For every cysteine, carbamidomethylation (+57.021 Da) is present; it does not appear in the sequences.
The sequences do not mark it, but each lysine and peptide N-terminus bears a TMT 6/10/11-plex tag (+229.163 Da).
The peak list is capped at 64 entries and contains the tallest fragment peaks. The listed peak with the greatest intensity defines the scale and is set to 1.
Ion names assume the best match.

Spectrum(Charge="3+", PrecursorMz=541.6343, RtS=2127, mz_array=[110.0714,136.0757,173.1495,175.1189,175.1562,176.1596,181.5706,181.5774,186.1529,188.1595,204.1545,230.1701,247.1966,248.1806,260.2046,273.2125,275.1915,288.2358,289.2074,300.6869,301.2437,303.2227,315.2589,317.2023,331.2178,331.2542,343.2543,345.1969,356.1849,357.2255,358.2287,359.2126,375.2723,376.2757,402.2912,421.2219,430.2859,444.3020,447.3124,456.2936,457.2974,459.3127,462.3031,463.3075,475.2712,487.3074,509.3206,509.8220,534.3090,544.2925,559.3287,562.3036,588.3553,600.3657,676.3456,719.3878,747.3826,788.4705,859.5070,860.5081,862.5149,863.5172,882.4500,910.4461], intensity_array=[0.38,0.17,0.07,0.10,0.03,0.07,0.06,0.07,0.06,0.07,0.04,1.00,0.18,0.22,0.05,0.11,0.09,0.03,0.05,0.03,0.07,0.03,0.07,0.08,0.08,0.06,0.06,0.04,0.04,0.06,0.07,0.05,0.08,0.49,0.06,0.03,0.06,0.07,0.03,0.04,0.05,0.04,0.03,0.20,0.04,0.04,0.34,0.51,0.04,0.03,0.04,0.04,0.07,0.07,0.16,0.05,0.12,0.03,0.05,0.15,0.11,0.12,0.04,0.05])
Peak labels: [(110.0714, "immonium H"), (136.0757, "immonium Y"), (230.1701, "tag ion"), (300.6869, "y3++"), (303.2227, "a1"), (331.2178, "b1"), (357.2255, "y4++"), (376.2757, "y1"), (463.3075, "y2"), (475.2712, "b3"), (534.3090, "a4"), (544.2925, "b4-H2O"), (562.3036, "b4"), (600.3657, "y3"), (676.3456, "b5"), (719.3878, "a6"), (747.3826, "b6"), (882.4500, "a7"), (910.4461, "b7")]
Candidate: TGSSNAYLHSK (prob. 99%)
Modified residues: only the fixed ones; Formula: C65[13C]8H117N17[15N]2O22; Calculated monoisotopic mass: 1621.8830 Da; Protein match: A-type voltage-gated potassium channel KCND3 (Kcnd3, Q9Z0V1); Order not shown by the fragments: G2-S3

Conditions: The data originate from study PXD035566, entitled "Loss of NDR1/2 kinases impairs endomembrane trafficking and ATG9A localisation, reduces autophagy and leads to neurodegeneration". Sample species: Mus musculus. Sample details: strain: C57BL/6J background; material: hippocampus; time: postnatal day 20; extract: total proteome (phospho-enrichment flow-through), high-pH reversed-phase fraction; tmt mix: 5 control and 5 Ndr1/2 double knockout hippocampi; fraction: high-pH fraction 4. The enzyme used for digestion was trypsin. Which instrument and fragmentation? Orbitrap Eclipse and HCD.